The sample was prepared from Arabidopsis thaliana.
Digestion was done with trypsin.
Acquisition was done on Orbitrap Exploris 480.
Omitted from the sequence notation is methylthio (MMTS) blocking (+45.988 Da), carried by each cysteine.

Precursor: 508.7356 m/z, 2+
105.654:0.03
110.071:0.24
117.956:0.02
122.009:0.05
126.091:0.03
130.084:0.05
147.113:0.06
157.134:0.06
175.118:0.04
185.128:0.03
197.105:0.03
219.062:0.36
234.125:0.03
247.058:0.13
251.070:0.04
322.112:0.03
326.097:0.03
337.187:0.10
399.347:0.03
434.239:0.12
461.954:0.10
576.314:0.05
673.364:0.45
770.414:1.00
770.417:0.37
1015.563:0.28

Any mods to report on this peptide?
Nope.

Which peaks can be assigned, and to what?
[(175.118, "y1 +R"), (576.314, "y5"), (673.364, "y6 +P"), (337.187, "y6++"), (770.414, "y7 +P"), (434.239, "y8++ +P"), (247.058, "b2 +CP"), (326.097, "b3-H2O"), (122.009, "a1"), (219.062, "a2")]

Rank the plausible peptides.
CPPPQTTAR
Posterior probability: 99%
Runners-up: nothing close

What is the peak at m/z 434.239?
The peak at m/z 434.239 belongs to y8++, i.e. the last 8 residues (PPPQTTAR), charge 2+.

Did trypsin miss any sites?
No missed cleavages.

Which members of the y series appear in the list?
y1, y5, y6, y7 and y8.